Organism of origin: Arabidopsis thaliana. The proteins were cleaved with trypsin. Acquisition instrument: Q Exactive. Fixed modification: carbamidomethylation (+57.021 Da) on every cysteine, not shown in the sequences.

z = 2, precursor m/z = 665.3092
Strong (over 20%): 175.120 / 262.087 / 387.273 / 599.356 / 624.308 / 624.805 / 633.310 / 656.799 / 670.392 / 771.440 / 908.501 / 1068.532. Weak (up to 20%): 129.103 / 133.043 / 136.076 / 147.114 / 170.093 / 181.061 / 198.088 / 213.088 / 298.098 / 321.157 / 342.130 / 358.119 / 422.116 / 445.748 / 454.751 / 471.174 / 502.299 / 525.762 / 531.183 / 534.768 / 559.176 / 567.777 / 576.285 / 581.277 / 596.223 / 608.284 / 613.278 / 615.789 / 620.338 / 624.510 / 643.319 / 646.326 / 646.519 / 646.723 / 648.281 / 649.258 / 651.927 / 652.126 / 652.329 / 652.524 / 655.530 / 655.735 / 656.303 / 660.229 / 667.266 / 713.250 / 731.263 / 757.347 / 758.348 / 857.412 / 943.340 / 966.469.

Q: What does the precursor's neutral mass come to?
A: 1328.604 Da, from (m/z − 1.00728) × 2.

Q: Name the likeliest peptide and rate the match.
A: NM[+15.9949]CHTAPDVLR, almost certain

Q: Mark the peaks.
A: 175.120: y1 | 387.273: y3 | 502.299: y4 | 599.356: y5 | 670.392: y6 | 771.440: y7 | 908.501: y8 | 454.751: y8++ | 1068.532: y9 | 534.768: y9++ | 608.284: y10++ | 262.087: b2 | 422.116: b3 | 559.176: b4 | 660.229: b5 | 731.263: b6 | 943.340: b8 | 445.748: y8-H2O++ | 525.762: y9-H2O++ | 576.285: y10-CH4SO++ | 198.088: b2-CH4SO | 358.119: b3-CH4SO | 596.223: b5-CH4SO | 667.266: b6-CH4SO | 713.250: b6-H2O | 531.183: a4 | 633.310: precursor-CH4SO++ | 656.303: precursor-H2O++ | 656.799: precursor-NH3++ | 213.088: int. PD | 298.098: int. CH | 133.043: immonium C(cam)

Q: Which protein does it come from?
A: Uroporphyrinogen decarboxylase 1, chloroplastic (HEME1, Q93ZB6), residues 221 to 231; number of other genes with the same peptide: 3.

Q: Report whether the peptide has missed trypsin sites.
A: No.